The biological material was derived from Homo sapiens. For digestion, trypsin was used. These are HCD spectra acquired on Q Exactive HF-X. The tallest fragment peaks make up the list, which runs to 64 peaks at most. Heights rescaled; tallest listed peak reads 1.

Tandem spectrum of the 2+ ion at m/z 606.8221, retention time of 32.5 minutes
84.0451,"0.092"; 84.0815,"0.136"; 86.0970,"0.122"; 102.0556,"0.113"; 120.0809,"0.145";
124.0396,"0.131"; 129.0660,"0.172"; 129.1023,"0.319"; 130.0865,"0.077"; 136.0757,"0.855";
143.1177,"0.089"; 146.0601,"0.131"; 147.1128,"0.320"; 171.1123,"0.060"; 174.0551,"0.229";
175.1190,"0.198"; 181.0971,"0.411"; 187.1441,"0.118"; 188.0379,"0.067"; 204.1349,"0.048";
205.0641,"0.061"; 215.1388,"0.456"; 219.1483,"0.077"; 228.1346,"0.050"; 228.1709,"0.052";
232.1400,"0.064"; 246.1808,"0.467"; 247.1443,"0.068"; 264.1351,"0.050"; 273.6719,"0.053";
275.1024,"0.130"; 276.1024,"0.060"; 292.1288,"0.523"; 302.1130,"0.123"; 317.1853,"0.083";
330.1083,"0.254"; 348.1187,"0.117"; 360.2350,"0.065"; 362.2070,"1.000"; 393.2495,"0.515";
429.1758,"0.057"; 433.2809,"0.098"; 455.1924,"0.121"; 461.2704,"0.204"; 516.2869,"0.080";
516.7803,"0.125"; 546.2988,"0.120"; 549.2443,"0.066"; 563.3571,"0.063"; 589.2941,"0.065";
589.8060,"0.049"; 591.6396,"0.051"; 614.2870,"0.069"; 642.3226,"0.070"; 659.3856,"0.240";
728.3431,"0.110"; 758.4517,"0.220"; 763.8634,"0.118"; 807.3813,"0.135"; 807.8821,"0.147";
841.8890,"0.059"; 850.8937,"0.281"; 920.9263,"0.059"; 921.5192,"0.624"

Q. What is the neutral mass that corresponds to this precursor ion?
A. Neutral mass = 2 × (m/z − 1.00728) = 1211.630 Da.

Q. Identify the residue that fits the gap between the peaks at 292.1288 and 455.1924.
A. That is a gap of 163.0636, so it matches tyrosine (Y) (residue mass 163.0633).

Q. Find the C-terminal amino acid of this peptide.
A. Arginine [R].

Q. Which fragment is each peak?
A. 175.1190: y1 +R, 546.2988: y4 +NKE, 659.3856: y5 +I, 758.4517: y6 +V, 921.5192: y7 +Y, 292.1288: b2 +YQ, 455.1924: b3 +Y, 516.2869: y8-H2O++, 516.7803: y8-NH3++, 275.1024: b2-NH3, 264.1351: a2, 84.0451: Imm-E-H2O, 84.0815: Imm-K-NH3, 86.0970: Imm-L/I, 102.0556: Imm-E, 136.0757: Imm-Y

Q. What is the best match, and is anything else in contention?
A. YQYVINKER (99%)

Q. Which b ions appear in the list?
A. b2 and b3.

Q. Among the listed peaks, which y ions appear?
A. y1, y4, y5, y6 and y7.